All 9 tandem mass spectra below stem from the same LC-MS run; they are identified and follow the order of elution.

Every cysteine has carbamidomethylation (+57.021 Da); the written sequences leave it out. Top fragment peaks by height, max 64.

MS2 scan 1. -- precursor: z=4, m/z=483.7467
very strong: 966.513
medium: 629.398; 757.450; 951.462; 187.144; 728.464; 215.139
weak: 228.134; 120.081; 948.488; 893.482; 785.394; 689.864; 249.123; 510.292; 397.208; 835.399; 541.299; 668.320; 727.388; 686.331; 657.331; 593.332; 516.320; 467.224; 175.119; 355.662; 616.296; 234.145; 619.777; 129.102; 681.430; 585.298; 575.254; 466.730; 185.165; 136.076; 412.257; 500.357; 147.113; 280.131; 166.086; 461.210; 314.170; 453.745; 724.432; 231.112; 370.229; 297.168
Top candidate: TLEFPIHHSNVM(ox)LYSK
How sure: highly likely
Formula: C88H134N22O25S
Order not shown by the fragments: T1-L2, E3-I6, H7-V11
Assigned peaks: immonium F 120.081, y1-H2O 129.102, immonium Y 136.076, y1 147.113, a2 187.144, b2 215.139, y2 234.145, y3 397.208, y4 510.292, y5-CH4SO 593.332, y10++ 616.296, y5 657.331

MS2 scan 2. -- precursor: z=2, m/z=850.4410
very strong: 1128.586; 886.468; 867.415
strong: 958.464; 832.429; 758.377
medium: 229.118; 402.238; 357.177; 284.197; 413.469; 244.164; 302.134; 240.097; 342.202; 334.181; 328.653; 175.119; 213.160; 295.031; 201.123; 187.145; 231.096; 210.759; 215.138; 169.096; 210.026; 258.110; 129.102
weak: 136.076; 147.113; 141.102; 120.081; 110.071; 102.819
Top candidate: VELTEAEANDIISAPK
How sure: highly likely
Formula: C73H122N18O28
Order not shown by the fragments: V1-E2, T4-E5, A6-I12, S13-A14
Assigned peaks: y1-H2O 129.102, y1 147.113, a2 201.123, b2 229.118, y2 244.164, TEA internal 302.134, b3 342.202, y4 402.238, y11 1128.586

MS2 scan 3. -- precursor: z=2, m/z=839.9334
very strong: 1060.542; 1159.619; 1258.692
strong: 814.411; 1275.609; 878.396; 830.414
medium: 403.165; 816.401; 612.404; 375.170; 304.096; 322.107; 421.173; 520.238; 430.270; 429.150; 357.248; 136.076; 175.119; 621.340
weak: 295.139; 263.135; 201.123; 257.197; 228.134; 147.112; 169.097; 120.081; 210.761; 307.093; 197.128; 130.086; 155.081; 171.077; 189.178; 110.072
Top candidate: SM(ox)SVVVADTGELDLVK
How sure: highly likely
Formula: C71H123N17O27S
Order not shown by the fragments: S1-S3, A7-V15
Assigned peaks: y1-NH3 130.086, y1 147.112, b2-CH4SO 171.077, b3-H2O 304.096, b3 322.107, b4-H2O 403.165, b4 421.173, b5 520.238, y12-NH3++ 621.340, y10 1060.542, y11 1159.619, y12 1258.692

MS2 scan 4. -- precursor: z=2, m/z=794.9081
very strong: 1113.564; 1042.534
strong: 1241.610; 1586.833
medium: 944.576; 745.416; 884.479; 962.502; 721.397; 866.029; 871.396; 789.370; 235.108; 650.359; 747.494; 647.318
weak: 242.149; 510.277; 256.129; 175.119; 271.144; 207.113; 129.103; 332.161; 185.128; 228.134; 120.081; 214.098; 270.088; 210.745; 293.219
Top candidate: YALQAGTYASLGFAR
How sure: almost certain
Formula: C73H109N19O21
Order not shown by the fragments: Y1-A2, G6-Y8, S10-A14
Assigned peaks: immonium F 120.081, y1 175.119, AL internal 185.128, a2 207.113, b2 235.108, LQ internal 242.149, y6 650.359, y7 721.397, y10 1042.534, y11 1113.564, y12 1241.610

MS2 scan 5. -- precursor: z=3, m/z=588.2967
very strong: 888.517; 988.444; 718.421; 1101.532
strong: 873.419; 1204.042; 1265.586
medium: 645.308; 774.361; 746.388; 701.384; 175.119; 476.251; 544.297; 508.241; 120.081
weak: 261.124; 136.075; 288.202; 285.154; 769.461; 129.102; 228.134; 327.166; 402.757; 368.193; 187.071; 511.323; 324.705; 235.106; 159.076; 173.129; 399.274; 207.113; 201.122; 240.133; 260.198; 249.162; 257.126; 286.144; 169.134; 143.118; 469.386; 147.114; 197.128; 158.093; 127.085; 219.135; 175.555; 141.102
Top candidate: LGGTVAYIDVEHAFDR
How sure: highly likely
Formula: C79H119N21O25
Order not shown by the fragments: L1-G3, T4-Y7, V10-E11, H12-D15
Assigned peaks: immonium F 120.081, immonium Y 136.075, a2 143.118, y1-NH3 158.093, GT internal 159.076, TV-CO internal 173.129, y1 175.119, TV internal 201.122, AY-CO internal 207.113, b3 228.134, AY internal 235.106, y5 645.308, y7 873.419, y8 988.444, y9 1101.532

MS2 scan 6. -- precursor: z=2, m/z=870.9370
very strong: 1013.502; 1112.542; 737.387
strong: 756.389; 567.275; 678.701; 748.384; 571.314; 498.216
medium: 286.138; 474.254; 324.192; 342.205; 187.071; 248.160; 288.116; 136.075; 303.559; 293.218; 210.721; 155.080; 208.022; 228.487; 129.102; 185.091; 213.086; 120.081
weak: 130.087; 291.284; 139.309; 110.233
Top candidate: ETGEVIVFEGIYAADK
How sure: highly likely
Formula: C79H121N17O27
Order not shown by the fragments: E1-G3, E4-I6, F8-E9, G10-I11, Y12-K16
Assigned peaks: immonium F 120.081, y1-H2O 129.102, y1-NH3 130.087, immonium Y 136.075, GE internal 187.071, b2-H2O 213.086, GEV internal 286.138, b3 288.116, b5-H2O 498.216, y5 567.275, y7 737.387, y9 1013.502, y10 1112.542

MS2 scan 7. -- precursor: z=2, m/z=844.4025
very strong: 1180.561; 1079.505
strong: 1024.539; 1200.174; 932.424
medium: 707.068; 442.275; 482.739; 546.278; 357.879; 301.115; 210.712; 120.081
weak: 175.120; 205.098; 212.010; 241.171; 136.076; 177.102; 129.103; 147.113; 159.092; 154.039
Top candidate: GFGFVTFAEEEAVER
How sure: highly likely
Formula: C77H110N18O25
Order not shown by the fragments: G1-F2, G3-V5, A8-E14
Assigned peaks: immonium F 120.081, y1 175.120, a2 177.102, b2 205.098, y8 932.424, y9 1079.505, y10 1180.561

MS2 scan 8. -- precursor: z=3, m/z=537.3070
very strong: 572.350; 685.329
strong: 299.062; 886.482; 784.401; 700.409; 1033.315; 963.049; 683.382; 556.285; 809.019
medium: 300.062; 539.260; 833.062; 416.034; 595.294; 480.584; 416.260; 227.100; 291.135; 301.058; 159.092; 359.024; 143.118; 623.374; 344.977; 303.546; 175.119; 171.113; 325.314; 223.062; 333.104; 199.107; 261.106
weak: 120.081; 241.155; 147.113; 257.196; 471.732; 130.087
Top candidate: AVLTPEIWQGVLQR
How sure: highly likely
Formula: C74H120N20O20
Order not shown by the fragments: A1-V2, L3-I7, G10-V11, L12-Q13
Assigned peaks: a2 143.118, immonium W 159.092, b2 171.113, y1 175.119, y3 416.260, y5 572.350, y6-NH3 683.382, y6 700.409, y7 886.482

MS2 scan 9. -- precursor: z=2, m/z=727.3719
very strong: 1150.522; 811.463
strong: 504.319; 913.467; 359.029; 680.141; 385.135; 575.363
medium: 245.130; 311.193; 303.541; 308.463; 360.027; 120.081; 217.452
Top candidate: (pyro)-QASDFSIFAPFLK
How sure: highly likely
Formula: C71H100N14O19
Order not shown by the fragments: Q1-D4, F5-F8, P10-K13
Assigned peaks: immonium F 120.081, b4 385.135, y4 504.319, y5 575.363

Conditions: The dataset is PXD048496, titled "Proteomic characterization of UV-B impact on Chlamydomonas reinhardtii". Organism(s): Chlamydomonas reinhardtii. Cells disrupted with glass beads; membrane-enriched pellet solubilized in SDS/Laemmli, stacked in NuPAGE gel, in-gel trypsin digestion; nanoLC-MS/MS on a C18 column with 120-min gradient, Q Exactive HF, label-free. Peptides were produced with trypsin as the protease. The instrument was Q Exactive HF.